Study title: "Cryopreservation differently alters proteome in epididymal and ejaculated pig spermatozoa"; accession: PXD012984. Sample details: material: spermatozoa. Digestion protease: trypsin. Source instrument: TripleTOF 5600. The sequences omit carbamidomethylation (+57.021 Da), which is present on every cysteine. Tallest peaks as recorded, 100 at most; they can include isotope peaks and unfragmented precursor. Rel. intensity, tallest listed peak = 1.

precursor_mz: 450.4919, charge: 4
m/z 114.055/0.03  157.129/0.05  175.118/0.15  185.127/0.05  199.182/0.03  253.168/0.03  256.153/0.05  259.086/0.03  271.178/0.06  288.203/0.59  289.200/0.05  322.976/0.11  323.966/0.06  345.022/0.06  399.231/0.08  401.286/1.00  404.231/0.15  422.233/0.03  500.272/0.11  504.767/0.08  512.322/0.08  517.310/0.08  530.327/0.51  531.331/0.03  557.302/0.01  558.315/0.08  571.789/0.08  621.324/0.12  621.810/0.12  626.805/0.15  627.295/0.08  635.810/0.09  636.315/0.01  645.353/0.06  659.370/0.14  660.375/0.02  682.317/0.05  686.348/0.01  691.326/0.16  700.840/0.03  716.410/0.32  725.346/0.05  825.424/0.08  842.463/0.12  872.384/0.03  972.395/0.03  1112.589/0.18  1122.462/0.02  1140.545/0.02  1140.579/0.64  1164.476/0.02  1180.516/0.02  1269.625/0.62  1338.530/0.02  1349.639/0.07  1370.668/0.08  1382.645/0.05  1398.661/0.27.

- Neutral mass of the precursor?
  1797.938 Da, calculated as (m/z − 1.00728) × 4.

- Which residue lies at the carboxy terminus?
  R (arginine).

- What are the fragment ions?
  y1+ +R: 175.118
y2+ +L: 288.203
y3+ +I: 401.286
y4+ +E: 530.327
y5+ +E: 659.370
b3+ +IRE: 399.231
b4+ +T: 500.272
b5+ +G: 557.302
b6+ +E: 686.348
b7+ +R: 842.463
b10+ +PSN: 1140.579
b11+ +E: 1269.625
b12+ +E: 1398.661
y2-NH3+: 271.178
y4-H2O+: 512.322
b2-NH3+: 253.168
b7-NH3+: 825.424
b9-H2O++: 504.767
b11-NH3++: 626.805
b12-NH3++: 691.326
a12+: 1370.668
y4+ 13C: 531.331
y5+ 13C: 660.375

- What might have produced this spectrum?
  1. IRETGERPSNEEILR (prob. 99%)

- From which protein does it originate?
  Mitochondrial proton/calcium exchanger protein (A0A4X1T0Y5), residues 273 to 287 (not unique: other genes encoding it, 11).

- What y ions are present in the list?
  y1, y2, y3, y4 and y5.

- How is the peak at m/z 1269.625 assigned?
  m/z 1269.625: b11+, the first 11 residues (IRETGERPSNE), charge 1+.

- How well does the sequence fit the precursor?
  The calculated m/z equals 450.4906; accordingly, the error equals +2.9 ppm.